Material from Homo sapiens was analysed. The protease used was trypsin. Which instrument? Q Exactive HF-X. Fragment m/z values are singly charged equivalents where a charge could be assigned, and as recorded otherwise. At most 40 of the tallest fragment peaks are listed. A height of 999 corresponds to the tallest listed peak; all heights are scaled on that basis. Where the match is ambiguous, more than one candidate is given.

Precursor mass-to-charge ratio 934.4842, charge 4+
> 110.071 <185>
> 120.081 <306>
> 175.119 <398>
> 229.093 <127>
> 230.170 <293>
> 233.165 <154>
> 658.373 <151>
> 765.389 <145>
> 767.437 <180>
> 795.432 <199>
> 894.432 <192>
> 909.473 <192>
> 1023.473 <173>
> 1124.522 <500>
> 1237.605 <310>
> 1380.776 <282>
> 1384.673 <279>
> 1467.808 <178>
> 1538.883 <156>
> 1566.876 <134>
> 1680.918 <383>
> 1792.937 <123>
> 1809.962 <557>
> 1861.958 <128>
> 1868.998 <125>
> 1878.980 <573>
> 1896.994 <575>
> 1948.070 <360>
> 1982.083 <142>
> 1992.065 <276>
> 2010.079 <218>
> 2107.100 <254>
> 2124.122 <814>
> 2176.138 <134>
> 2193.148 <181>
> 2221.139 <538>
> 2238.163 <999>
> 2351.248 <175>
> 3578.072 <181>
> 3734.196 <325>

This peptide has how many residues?
It has 28 residues.

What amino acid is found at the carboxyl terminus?
R, arginine.

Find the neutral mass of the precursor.
3733.908 Da = 4 × (m/z − 1.00728).

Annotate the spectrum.
  110.071 imm(H)
  120.081 imm(F)
  175.119 y1
  229.093 internal NN
  230.170 whole tag
  658.373 b4
  765.389 y6
  767.437 a5
  795.432 b5
  894.432 y7
  909.473 b6
  1023.473 y8
  1124.522 y9
  1237.605 y10
  1380.776 b8
  1384.673 y11
  1467.808 b9
  1538.883 a10
  1566.876 b10
  1680.918 b11
  1792.937 b12-NH3
  1809.962 b12
  1868.998 a13
  1878.980 b13-H2O
  1896.994 b13
  1982.083 a14
  1992.065 b14-H2O
  2010.079 b14
  2107.100 b15-NH3
  2124.122 b15
  2221.139 b16-NH3
  2238.163 b16
  2351.248 b17

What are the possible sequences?
[TMT6plex]-SVQNHNNK[TMT6plex]SVNESLNNLFITEEDYQALR
Confidence in the match: secure, 99%